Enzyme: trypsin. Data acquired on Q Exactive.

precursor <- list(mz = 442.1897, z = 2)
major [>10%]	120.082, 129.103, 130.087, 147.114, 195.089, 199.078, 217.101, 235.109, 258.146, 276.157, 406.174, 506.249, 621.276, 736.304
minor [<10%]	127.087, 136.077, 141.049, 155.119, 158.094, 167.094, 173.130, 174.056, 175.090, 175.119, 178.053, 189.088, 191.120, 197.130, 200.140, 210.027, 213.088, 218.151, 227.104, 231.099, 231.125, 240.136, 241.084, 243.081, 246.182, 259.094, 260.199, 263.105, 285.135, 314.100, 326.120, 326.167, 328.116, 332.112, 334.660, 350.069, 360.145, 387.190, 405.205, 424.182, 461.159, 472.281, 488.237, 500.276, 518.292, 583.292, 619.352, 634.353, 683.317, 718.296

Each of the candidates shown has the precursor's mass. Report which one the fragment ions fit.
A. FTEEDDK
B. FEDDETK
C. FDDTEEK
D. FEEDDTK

C

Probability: 99%
Annotated peaks: 120.082 immonium F; 129.103 y1-H2O+; 130.087 y1-NH3+; 147.114 y1+; 213.088 internal-TE-H2O; 231.099 internal-TE; 235.109 a2+; 241.084 internal-EE-H2O; 258.146 y2-H2O+; 259.094 internal-EE; 263.105 b2+; 276.157 y2+; 314.100 internal-DDT-H2O; 332.112 internal-DDT; 360.145 y6-NH3++; 387.190 y3-H2O+; 405.205 y3+; 488.237 y4-H2O+; 506.249 y4+; 621.276 y5+; 718.296 y6-H2O+; 736.304 y6+